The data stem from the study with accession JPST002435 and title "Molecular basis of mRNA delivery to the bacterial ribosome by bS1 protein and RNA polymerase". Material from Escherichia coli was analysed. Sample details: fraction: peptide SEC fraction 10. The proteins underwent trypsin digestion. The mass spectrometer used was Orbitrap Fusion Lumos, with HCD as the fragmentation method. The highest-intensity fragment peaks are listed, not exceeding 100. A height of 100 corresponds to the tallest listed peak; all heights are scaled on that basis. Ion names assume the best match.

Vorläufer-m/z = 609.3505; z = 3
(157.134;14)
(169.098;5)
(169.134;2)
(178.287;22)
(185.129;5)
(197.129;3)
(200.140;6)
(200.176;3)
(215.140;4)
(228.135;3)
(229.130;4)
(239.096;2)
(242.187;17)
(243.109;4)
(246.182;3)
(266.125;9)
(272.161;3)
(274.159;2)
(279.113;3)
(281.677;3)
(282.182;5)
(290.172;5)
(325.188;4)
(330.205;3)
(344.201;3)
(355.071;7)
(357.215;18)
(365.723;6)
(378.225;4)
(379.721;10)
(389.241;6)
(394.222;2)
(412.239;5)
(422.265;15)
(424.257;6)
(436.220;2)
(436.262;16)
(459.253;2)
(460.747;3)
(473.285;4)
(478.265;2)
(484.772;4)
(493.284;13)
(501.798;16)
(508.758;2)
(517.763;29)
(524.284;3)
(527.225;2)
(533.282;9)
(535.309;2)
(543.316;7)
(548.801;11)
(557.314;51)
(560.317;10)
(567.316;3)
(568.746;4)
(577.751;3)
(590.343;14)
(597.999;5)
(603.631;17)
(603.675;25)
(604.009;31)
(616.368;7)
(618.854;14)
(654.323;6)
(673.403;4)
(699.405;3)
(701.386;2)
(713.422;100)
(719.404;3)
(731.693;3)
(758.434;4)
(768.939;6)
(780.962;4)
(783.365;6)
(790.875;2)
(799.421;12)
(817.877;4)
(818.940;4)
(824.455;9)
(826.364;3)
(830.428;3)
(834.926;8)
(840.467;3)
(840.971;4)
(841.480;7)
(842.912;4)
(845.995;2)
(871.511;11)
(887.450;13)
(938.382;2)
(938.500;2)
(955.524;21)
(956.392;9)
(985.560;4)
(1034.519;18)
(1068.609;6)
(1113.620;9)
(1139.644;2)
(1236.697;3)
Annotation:
m/z 290.172: y2
m/z 389.241: y3
m/z 616.368: y6
m/z 713.422: y7
m/z 357.215: y7 2+
m/z 841.480: y8
m/z 955.524: y9
m/z 478.265: y9 2+
m/z 1068.609: y10
m/z 1139.644: y11
m/z 1236.697: y12
m/z 618.854: y12 2+
m/z 780.962: y15 2+
m/z 266.125: b2
m/z 394.222: b3
m/z 590.343: b5
m/z 344.201: b6 2+
m/z 758.434: b7
m/z 379.721: b7 2+
m/z 871.511: b8
m/z 436.262: b8 2+
m/z 985.560: b9
m/z 493.284: b9 2+
m/z 1113.620: b10
m/z 557.314: b10 2+
m/z 719.404: b14 2+
m/z 768.939: b15 2+
m/z 840.467: b16 2+
m/z 272.161: y2-H2O
m/z 824.455: y8-NH3
m/z 412.239: y8-H2O 2+
m/z 938.500: y9-NH3
m/z 484.772: b9-NH3 2+
m/z 548.801: b10-NH3 2+
m/z 603.675: p-NH3 3+
m/z 157.134: int. AL-CO
m/z 169.098: int. PA
m/z 169.134: int. PV-CO
m/z 185.129: int. AL
m/z 197.129: int. PV
m/z 200.140: int. LN-CO
m/z 228.135: int. LN
m/z 243.109: int. NQ
m/z 282.182: int. PAL
m/z 325.188: int. PGGI
m/z 424.257: int. PGGIV
m/z 524.284: int. PALNQ
m/z 567.316: int. PGGIVE[+14.0157]
m/z 604.009: p-NH3 3+ 13C
m/z 840.971: b16 2+ 13C
Ranking: {"HQKPVPALNQPGGIVE[+14.0157]K": "90%"}
PTMs: methylation on E16
Formula: C82H136N24O23
Monoisotopic mass: 1825.0210 Da
Intensity explained: 61%
Cleavages seen: 12 of 16
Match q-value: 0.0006
Source protein: Large ribosomal subunit protein uL24 (rplX, P60625)
Protein positions: 45-61
Order not fixed by the main ion series: H1-Q2, P4-V5, G12-I14